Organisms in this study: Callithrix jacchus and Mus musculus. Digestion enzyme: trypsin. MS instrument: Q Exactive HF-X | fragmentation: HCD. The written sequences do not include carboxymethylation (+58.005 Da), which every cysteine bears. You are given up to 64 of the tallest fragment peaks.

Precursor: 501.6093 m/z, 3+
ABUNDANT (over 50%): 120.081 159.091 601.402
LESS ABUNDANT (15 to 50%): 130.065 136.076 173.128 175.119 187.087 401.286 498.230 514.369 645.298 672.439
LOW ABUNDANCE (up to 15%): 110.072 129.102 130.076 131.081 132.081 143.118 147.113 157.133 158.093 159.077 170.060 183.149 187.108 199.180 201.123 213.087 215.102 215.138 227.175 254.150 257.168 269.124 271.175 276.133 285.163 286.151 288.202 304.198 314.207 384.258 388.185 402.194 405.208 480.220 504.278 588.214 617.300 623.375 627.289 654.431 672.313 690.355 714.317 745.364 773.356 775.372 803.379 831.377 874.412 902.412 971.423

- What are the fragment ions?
  120.081 → immonium F
131.081 → int. AS-CO
158.093 → y1-NH3
159.077 → int. AS
159.091 → immonium W
173.128 → int. SL-CO
175.119 → y1
199.180 → int. LL-CO
201.123 → int. SL
213.087 → int. PD
227.175 → int. LL
269.124 → b2-NH3
271.175 → y2-NH3
286.151 → b2
288.202 → y2
314.207 → int. SLL
384.258 → y3-NH3
401.286 → y3
480.220 → b4-H2O
498.230 → b4
514.369 → y4
601.402 → y5
617.300 → a5
627.289 → b5-H2O
645.298 → b5
654.431 → y6-H2O
672.439 → y6
803.379 → a6
831.377 → b6
902.412 → b7

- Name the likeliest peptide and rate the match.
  {"ERPDFWASLLLR": "confident, 99%"}

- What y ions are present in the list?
  y1, y2, y3, y4, y5 and y6.